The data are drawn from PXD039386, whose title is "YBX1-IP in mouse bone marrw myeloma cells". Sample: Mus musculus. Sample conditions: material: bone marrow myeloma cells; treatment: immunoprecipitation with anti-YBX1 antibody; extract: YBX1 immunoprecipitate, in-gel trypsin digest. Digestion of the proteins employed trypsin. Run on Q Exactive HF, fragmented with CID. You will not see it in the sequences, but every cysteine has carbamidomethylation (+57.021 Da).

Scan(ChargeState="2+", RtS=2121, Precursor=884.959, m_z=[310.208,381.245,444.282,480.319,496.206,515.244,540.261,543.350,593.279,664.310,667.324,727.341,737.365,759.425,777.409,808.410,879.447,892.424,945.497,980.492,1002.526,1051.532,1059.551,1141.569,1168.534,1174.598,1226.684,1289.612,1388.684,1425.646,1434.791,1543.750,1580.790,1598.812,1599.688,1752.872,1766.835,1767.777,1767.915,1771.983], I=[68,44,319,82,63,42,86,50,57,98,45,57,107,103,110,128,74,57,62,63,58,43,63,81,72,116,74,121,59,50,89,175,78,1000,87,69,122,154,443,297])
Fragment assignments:
y4: 444.282
y5: 543.350
y7: 759.425
y8: 945.497
y9: 1002.526
y10: 1059.551
y12: 1289.612
y13: 1388.684
y15: 1598.812
b4: 381.245
b5: 480.319
y15-H2O: 1580.790
Peptide: GLPLVDDGGWN[Deamidated]TVPISK
Posterior probability: 0.95
Also possible: none
Modifications: deamidation on N11
Calculated monoisotopic mass: 1767.9043 Da
Explained intensity: 41%
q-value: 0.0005
Source protein: Eukaryotic translation initiation factor 4 gamma 1 (Eif4g1, Q6NZJ6)
Location: 1047-1063
Protein's organism: Mus musculus
Observed mass: 1767.903 Da
Order not shown by the fragments: G1-L2, P3-L4, N11-T12, P14-K17